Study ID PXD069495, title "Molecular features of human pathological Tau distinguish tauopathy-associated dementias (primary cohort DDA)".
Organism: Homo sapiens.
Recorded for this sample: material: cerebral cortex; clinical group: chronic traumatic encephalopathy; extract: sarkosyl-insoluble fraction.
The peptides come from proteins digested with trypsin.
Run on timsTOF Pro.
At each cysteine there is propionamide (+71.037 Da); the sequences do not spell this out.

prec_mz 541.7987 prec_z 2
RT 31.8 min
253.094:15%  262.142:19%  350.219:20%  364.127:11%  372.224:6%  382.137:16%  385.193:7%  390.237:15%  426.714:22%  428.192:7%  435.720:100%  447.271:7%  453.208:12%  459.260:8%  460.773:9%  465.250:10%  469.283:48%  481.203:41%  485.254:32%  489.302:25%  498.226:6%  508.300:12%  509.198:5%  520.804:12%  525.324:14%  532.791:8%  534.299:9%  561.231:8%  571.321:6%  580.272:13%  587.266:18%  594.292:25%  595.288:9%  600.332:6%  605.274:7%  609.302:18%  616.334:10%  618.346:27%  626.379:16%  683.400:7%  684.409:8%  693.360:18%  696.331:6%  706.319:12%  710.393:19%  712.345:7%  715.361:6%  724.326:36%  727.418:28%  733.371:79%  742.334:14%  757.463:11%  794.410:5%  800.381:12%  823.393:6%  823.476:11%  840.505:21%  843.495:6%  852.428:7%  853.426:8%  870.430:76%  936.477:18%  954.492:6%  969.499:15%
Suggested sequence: IVHDEVKDK
How sure: firm
Not ruled out: n/a
PTMs: none | Chemical formula: C47H79N13O16 | Theoretical neutral mass: 1081.5768 Da | Cleavages seen: 8 of 8 | Protein: Proteasome subunit alpha type-3 (PSMA3, P25788) | Measured neutral mass: 1081.583 Da | Order not fixed by the main ion series: none
Annotated peaks:
mz,ion
262.142,y2
390.237,y3
489.302,y4
618.346,y5
733.371,y6
870.430,y7
435.720,y7++
969.499,y8
485.254,y8++
350.219,b3
465.250,b4
594.292,b5
693.360,b6
936.477,b8
372.224,y3-H2O
600.332,y5-H2O
715.361,y6-H2O
852.428,y7-H2O
426.714,y7-H2O++
532.791,precursor-H2O++
253.094,HD internal
364.127,HDE-H2O internal
382.137,HDE internal
481.203,VHDE internal
853.426,y7-H2O M+1